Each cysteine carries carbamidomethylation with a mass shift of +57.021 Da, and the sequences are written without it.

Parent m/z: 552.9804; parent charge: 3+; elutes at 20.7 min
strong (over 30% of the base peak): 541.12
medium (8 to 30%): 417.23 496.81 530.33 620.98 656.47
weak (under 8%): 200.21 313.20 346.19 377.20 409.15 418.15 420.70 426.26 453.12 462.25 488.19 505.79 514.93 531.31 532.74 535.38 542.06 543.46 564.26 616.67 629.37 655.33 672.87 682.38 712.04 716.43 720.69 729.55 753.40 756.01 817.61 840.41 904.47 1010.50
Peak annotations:
313.20 b3
346.19 y3
417.23 y4
418.15 y4 iso1
420.70 b8^2
426.26 b4
462.25 b9-H2O^2
488.19 y10^2
505.79 b10-H2O^2
514.93 b10^2
530.33 y5
531.31 y5 iso1
543.46 y11-H2O^2
564.26 b11^2
620.98 b12^2
629.37 y6
656.47 b13^2
672.87 y13^2
682.38 b6
716.43 y7
729.55 y14^2
753.40 b7
756.01 b15^2
817.61 y8
840.41 b8
904.47 y9
1010.50 b10-H2O
Suggested sequence: AQILQQASTSVLAQAK
ID confidence: almost certain
Also possible: none in contention
Precursor error: -0.8 ppm; Intensity explained: 52%; Cleavages seen: 12 of 15; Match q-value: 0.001; Source protein: Flagellin B (flaB, P0C6C4); Location: 350-365; Residues the ladder does not order: A1-Q2, Q14-A15

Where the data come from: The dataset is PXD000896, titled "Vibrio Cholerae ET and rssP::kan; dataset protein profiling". Species: Vibrio cholerae. The study asks how the rhomboid-like protease rhombosortase (RssP) affects the release of GlyGly-CTERM proteins such as the serine protease VesB by Vibrio cholerae. Culture supernatants of wild type and an rssP::kan insertion mutant grown in LB were pooled from three experiments, separated by SDS-PAGE into ten gel segments and compared by spectral counting. Conditions of this sample: strain: N16961 (El Tor O1); material: culture supernatant; genotype: wild type; medium: LB broth; fraction: gel segment 10. Peptides were generated by digestion with trypsin. The instrument used was LTQ Orbitrap Velos. The fragment scans are low resolution (about ±0.5 m/z).